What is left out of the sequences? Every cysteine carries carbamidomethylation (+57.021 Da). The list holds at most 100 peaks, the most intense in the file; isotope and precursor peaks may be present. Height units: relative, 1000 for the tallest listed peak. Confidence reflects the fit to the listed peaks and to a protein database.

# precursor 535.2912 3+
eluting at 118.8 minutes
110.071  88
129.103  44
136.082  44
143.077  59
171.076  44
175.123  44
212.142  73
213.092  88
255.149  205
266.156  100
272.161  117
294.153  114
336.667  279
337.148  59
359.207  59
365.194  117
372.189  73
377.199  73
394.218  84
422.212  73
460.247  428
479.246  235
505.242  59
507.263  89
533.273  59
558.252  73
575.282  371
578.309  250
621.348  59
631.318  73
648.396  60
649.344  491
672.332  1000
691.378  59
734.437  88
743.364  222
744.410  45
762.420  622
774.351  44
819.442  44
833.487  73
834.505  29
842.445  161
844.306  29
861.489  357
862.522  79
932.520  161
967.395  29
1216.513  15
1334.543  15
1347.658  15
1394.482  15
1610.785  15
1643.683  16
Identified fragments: 672.332 y6, 762.420 b9, 649.344 b8, 460.247 y4, 575.282 y5, 861.489 b10, 336.667 y6++, 578.309 b7, 743.364 y7, 255.149 y2-NH3, 842.445 y8, 932.520 b11, 365.194 int. AHGV, 294.153 int. HGV, 110.071 immonium H, 394.218 a5, 422.212 b5, 372.189 y7++, 558.252 y5-NH3, 631.318 b8-H2O, 359.207 y3, 621.348 a8, 744.410 b9-H2O
Best hit: AAAAHGVALVAPDTSPR
Confidence in the match: confident, 99%
Mods: none
Theoretical neutral mass: 1602.8478 Da
Error: +2.5 ppm
Explained intensity: 75%
Cleavages seen: 9 of 16
Observed mass: 1602.852 Da

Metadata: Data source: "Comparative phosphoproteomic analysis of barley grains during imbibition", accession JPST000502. Conditions of this sample: organism: Hordeum vulgare; strain: Golden Promise; material: embryo; extract: phosphopeptide enrichment (HAMMOC, titania). Cleaved with trypsin. Recorded on TripleTOF 5600.